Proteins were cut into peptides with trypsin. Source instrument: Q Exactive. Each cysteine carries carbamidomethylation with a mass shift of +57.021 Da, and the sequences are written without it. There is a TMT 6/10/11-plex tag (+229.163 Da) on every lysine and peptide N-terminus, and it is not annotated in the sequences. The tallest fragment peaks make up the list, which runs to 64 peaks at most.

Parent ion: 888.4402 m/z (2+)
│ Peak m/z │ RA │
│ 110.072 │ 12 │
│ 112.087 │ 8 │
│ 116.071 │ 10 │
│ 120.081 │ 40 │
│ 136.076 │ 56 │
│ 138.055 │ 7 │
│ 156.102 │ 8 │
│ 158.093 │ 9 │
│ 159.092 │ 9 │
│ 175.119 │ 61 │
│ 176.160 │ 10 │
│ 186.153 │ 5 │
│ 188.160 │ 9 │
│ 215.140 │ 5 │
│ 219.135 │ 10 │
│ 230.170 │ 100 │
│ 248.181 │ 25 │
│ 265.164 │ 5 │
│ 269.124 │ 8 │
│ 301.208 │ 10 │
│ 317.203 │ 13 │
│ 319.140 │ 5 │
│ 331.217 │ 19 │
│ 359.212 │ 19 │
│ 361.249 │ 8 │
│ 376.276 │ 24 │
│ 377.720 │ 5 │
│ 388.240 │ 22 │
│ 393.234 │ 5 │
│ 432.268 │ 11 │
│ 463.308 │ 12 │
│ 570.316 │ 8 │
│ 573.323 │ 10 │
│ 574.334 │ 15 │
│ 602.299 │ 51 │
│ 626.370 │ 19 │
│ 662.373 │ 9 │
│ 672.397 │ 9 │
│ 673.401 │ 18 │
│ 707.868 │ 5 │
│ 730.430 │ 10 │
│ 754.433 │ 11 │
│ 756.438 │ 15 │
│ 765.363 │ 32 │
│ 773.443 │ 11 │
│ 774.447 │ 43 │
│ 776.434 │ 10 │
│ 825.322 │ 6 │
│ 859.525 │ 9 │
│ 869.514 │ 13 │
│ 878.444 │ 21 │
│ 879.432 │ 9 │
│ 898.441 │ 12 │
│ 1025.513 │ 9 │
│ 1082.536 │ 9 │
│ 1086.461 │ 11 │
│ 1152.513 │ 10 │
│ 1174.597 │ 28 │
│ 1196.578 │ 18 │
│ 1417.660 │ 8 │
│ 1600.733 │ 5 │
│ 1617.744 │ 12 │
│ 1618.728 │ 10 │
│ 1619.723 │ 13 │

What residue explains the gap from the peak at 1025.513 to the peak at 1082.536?
For a gap of 57.023, the match is glycine (G), with residue mass 57.021.

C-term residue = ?
R = arginine.

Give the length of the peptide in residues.
Residue count: 12.

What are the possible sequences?
#1 EQDYIFGNYIER (0.90)

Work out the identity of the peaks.
y1 at 175.119, y7 at 898.441, y9 at 1174.597, b1 at 359.212, b3 at 602.299, b4 at 765.363, b5 at 878.444, b6 at 1025.513, b7 at 1082.536, b8 at 1196.578, y1-NH3 at 158.093, a1 at 331.217, precursor-H2O++ at 879.432, internal FGN at 319.140, immonium R-NH3 at 112.087, immonium F at 120.081, immonium Y at 136.076, cleaved tag at 230.170